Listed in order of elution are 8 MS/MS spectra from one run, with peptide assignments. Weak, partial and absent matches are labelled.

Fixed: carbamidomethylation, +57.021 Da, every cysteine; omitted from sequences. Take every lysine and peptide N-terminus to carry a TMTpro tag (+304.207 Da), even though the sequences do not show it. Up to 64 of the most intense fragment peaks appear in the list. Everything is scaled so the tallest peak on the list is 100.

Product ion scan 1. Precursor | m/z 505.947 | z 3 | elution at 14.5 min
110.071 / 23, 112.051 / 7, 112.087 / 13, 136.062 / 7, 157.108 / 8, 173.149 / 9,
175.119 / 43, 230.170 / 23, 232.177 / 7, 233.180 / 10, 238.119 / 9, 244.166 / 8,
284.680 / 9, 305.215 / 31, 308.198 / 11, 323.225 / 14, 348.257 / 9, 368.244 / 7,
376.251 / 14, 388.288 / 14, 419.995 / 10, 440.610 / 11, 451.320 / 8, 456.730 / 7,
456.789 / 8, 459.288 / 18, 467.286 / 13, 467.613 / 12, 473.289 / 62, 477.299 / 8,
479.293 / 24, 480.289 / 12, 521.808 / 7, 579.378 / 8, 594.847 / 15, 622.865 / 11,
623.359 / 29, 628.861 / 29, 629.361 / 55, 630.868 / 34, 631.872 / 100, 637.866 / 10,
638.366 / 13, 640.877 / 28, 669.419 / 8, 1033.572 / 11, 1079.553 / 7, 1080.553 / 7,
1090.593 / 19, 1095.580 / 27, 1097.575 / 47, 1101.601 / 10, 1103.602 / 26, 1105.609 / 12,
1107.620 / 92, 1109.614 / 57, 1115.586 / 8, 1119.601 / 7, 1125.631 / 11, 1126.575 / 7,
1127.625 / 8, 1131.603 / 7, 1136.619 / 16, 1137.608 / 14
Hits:
* ATHS[Phospho]AGKR (fairly high, 85%)
* AT[Phospho]HSAGKR (very low, 15%)
Same sequence; the site is what is uncertain.
Modified residues: phosphorylation on S4
From protein: Netrin receptor DCC (DCC, P43146)
Measured neutral mass: 1514.819 Da
Explained peaks, taking the likeliest candidate: y1+ (175.119), y4++ (368.244), b1+ (376.251), b2+ (477.299), y1-H2O+ (157.108), y7-H3PO4++ (521.808), b2-H2O+ (459.288), a1+ (348.257), precursor-H3PO4+++ (473.289), Imm-H (110.071), Imm-R-NH3 (112.087), tag ion (305.215)

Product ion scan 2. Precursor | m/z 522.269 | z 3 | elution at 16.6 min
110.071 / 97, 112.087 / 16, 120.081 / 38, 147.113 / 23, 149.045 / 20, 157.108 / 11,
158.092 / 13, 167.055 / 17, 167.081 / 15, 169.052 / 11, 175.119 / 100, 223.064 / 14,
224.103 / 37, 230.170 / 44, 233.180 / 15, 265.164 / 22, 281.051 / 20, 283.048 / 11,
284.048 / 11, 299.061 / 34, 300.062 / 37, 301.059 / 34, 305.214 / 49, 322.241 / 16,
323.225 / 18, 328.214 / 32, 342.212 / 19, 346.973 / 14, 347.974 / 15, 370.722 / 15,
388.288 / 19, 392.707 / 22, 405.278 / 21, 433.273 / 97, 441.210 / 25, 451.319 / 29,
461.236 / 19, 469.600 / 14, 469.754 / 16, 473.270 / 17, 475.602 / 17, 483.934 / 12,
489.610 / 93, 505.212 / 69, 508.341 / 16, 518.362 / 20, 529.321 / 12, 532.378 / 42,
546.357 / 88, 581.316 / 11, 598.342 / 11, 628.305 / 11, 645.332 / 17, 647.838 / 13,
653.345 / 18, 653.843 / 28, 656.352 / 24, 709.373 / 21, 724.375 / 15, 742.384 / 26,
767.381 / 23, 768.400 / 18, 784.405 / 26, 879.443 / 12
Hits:
* QLHGES[Phospho]PTRR (high, 99%)
Modified residues: phosphorylation on S6
From protein: Regulating synaptic membrane exocytosis protein 2 (RIMS2, Q9UQ26)
Measured neutral mass: 1563.785 Da
Explained peaks: y1+ (175.119), y4+ (529.321), y4++ (265.164), b1+ (433.273), b2+ (546.357), b3++ (342.212), b4++ (370.722), y1-H2O+ (157.108), y1-NH3+ (158.092), y5-H3PO4+ (598.342), y7-H3PO4+ (784.405), y7-H3PO4++ (392.707), y8-H3PO4++ (461.236), b6-H3PO4++ (469.754), a1+ (405.278), a2+ (518.362), precursor-H3PO4+++ (489.610), Imm-H (110.071), Imm-R-NH3 (112.087), tag ion (305.214)

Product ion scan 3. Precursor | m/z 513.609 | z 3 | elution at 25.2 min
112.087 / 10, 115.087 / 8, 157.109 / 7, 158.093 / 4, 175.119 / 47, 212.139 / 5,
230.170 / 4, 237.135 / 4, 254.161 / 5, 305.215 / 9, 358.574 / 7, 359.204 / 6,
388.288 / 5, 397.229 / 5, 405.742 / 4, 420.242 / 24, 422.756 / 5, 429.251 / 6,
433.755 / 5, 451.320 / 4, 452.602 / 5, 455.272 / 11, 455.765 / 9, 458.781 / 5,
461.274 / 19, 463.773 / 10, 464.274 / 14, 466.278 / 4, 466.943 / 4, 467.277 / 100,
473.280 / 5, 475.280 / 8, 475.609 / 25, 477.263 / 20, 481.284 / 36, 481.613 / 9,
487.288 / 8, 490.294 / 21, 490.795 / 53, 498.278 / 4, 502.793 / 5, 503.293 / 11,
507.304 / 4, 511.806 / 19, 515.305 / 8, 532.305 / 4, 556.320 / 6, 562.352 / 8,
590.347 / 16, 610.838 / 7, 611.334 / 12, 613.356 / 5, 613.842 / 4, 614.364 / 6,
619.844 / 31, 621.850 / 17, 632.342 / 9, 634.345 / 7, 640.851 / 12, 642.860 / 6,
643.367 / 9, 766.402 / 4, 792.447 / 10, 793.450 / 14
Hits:
* DGLPRT[Phospho]PSRR (high, 99%)
Modified residues: phosphorylation on T6
From protein: Serine/arginine repetitive matrix protein 2 (SRRM2, Q9UQ35)
Measured neutral mass: 1537.805 Da
Explained peaks: y1+ (175.119), y4+ (515.305), b1+ (420.242), b2+ (477.263), b3+ (590.347), y1-H2O+ (157.109), y1-NH3+ (158.093), y4-NH3+ (498.278), b6-H3PO4++ (463.773), a3+ (562.352), Imm-R-NH3 (112.087), tag ion (305.215)

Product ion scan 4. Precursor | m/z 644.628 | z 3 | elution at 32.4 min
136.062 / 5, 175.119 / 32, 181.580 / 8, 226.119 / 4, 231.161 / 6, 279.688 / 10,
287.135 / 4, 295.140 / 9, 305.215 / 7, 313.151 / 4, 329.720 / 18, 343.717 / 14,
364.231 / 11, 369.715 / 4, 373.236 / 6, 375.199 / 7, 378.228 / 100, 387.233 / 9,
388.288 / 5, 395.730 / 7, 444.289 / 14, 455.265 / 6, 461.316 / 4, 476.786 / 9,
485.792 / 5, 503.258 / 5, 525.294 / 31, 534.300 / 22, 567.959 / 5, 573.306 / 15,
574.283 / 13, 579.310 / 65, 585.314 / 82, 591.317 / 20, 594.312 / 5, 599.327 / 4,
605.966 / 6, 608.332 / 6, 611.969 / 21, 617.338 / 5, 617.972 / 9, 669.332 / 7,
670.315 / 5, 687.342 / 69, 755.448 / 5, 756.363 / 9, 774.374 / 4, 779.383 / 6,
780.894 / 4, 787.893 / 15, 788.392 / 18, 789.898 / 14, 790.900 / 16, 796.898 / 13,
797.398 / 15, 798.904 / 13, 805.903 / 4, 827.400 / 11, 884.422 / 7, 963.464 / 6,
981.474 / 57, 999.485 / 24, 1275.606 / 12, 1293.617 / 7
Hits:
* RPQS[Phospho]PGAS[Phospho]PSQAER (high, 99%)
Modified residues: phosphorylation on S4 and phosphorylation on S8
From protein: Msx2-interacting protein (SPEN, Q96T58)
Measured neutral mass: 1930.862 Da
Explained peaks: y1+ (175.119), y3+ (375.199), y4+ (503.258), y6+ (687.342), b1+ (461.316), b1++ (231.161), b2++ (279.688), b3++ (343.717), y2-NH3+ (287.135), y6-H2O+ (669.332), y6-NH3+ (670.315), y7-H3PO4+ (756.363), y8-H3PO4+ (827.400), y9-H3PO4+ (884.422), y10-H3PO4+ (981.474), b4-H3PO4+ (755.448), b4-H3PO4++ (378.228), b6-H3PO4++ (455.265), b8-H3PO4++ (574.283), precursor-H3PO4+++ (611.969), internal PQ (226.119), internal PSQ-H2O (295.140), internal PSQ (313.151), tag ion (305.215)

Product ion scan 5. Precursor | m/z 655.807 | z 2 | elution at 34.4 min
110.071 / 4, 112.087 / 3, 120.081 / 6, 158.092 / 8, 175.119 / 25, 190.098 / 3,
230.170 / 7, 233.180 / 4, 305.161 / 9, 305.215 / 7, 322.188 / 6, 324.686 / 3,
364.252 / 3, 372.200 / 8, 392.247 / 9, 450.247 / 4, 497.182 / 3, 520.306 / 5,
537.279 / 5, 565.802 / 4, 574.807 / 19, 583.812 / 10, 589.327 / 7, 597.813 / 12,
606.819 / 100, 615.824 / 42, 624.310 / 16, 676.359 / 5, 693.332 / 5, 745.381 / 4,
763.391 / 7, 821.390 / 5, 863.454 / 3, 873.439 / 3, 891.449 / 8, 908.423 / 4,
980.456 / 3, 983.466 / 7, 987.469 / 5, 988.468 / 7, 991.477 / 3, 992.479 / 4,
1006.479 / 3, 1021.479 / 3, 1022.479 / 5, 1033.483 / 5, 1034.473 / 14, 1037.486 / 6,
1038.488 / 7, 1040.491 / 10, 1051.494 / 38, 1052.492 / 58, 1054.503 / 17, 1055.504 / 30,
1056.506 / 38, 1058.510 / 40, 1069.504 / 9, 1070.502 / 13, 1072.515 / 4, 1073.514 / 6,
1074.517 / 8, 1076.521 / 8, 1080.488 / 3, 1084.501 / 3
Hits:
* SQS[Phospho]SSQFR (high, 98%)
Modified residues: phosphorylation on S3
From protein: Serine/threonine-protein phosphatase 2A 56 kDa regulatory subunit epsilon isoform (PPP2R5E, Q16537)
Measured neutral mass: 1309.599 Da
Explained peaks: y1+ (175.119), y2+ (322.188), y3+ (450.247), y4+ (537.279), y5+ (624.310), b1+ (392.247), b2+ (520.306), y1-NH3+ (158.092), y2-NH3+ (305.161), y6-H3PO4+ (693.332), y7-H3PO4+ (821.390), b3-H3PO4+ (589.327), b4-H3PO4+ (676.359), b5-H3PO4+ (763.391), b6-H3PO4+ (891.449), a1+ (364.252), precursor-H3PO4++ (606.819), Imm-R-NH3 (112.087), Imm-F (120.081), tag ion (305.215)

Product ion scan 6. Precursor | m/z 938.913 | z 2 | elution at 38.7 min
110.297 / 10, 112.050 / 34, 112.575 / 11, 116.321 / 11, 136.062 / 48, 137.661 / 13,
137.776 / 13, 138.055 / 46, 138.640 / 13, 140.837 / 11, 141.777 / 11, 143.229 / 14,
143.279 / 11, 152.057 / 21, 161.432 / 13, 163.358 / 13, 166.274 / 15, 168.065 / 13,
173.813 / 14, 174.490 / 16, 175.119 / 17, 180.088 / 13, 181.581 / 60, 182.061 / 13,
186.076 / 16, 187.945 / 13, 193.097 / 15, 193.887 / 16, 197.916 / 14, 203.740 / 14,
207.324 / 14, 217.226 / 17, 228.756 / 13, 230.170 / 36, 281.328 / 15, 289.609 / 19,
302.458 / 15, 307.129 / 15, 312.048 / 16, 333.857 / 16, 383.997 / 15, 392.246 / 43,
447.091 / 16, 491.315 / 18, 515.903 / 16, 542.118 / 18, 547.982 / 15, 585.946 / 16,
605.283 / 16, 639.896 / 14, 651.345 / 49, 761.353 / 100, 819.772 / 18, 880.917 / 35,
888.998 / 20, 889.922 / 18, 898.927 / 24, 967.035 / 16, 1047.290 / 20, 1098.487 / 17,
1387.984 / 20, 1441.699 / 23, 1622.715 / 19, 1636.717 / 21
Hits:
* SVCPGGSS[Phospho]PGSSSGGGR (medium, 70%)
* SVCPGGS[Phospho]SPGSSSGGGR (very low, 20%)
Same sequence; the site is what is uncertain.
From protein: Ankyrin repeat domain-containing protein SOWAHC (SOWAHC, Q53LP3)
Measured neutral mass: 1875.811 Da
Explained peaks, taking the likeliest candidate: y1+ (175.119), y9+ (761.353), b1+ (392.246), b2+ (491.315), b3+ (651.345), precursor-H3PO4++ (889.922)

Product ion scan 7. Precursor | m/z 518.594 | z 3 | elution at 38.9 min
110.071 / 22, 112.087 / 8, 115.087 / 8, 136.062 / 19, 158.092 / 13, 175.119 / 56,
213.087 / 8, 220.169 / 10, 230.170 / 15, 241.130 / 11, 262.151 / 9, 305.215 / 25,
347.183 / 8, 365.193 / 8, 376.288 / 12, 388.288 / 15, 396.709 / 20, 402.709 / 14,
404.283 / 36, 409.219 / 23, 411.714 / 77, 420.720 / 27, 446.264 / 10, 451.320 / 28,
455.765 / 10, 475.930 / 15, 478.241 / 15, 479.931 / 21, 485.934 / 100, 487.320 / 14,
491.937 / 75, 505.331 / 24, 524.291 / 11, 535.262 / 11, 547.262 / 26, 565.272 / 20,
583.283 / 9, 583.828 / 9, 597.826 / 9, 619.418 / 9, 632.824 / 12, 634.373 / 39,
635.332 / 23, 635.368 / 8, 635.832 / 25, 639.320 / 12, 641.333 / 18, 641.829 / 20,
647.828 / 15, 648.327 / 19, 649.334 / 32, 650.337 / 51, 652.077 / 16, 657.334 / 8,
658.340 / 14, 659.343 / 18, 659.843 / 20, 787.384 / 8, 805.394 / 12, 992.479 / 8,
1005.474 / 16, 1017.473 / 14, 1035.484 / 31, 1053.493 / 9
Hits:
* VTETRSS[Phospho]FSR (fairly high, 90%)
* VTETRS[Phospho]SFSR (very low, 5%)
Same sequence; the site is what is uncertain.
Modified residues: phosphorylation on S7
From protein: Neurofilament medium polypeptide (NEFM, P07197)
Measured neutral mass: 1552.760 Da
Explained peaks, taking the likeliest candidate: y1+ (175.119), y2+ (262.151), y3+ (409.219), b1+ (404.283), b2+ (505.331), b3+ (634.373), b5++ (446.264), y1-NH3+ (158.092), y4-H3PO4+ (478.241), y5-H3PO4+ (565.272), y7-H3PO4++ (411.714), b2-H2O+ (487.320), b7-H3PO4++ (524.291), b8-H3PO4++ (597.826), a1+ (376.288), precursor-H3PO4+++ (485.934), Imm-R-NH3 (112.087), tag ion (305.215)

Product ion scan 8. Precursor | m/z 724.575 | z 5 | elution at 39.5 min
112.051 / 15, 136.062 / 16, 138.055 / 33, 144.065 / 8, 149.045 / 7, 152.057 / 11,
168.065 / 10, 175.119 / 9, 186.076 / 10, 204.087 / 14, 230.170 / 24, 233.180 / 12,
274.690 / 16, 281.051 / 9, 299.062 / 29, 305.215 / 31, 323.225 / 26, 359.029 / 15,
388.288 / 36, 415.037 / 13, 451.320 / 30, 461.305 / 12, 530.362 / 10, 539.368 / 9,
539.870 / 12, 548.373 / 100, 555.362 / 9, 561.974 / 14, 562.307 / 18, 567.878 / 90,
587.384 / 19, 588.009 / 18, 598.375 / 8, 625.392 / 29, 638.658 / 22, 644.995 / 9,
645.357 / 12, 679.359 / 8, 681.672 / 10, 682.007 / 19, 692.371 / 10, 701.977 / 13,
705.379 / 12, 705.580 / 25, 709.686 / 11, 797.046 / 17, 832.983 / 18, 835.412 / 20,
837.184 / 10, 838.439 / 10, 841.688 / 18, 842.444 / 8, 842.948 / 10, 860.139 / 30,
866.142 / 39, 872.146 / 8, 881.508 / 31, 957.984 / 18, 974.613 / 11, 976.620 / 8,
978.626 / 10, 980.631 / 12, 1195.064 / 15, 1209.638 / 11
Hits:
* RHPKGEEGS[Phospho]DDDETENGPKPK (medium, 75%)
* RHPKGEEGSDDDET[Phospho]ENGPKPK (very low, 15%)
Same sequence; the site is what is uncertain.
From protein: RNA polymerase-associated protein CTR9 homolog (CTR9, Q6PD62)
Measured neutral mass: 3617.839 Da
Explained peaks, taking the likeliest candidate: y1+ (451.320), y2+ (548.373), y2++ (274.690), y4++ (539.368), y5++ (567.878), b2+ (598.375), y2-H2O+ (530.362), b4-H2O++ (555.362), internal PKG (587.384), tag ion (305.215), y4++ M+1 (539.870)

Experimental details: The sample is from Homo sapiens. Organoids were sonicated and digested with trypsin on S-Traps, then labelled in five TMTpro 16-plexes with a pooled reference channel. Peptides were split for high-pH reverse-phase fractionation (8 fractions) and Fe-NTA phosphopeptide enrichment (5 fractions), then analysed on an Orbitrap Fusion Lumos. Sample conditions: material: cortical organoids. For digestion, trypsin was used. Mass spectrometer Orbitrap Fusion Lumos, fragmentation HCD.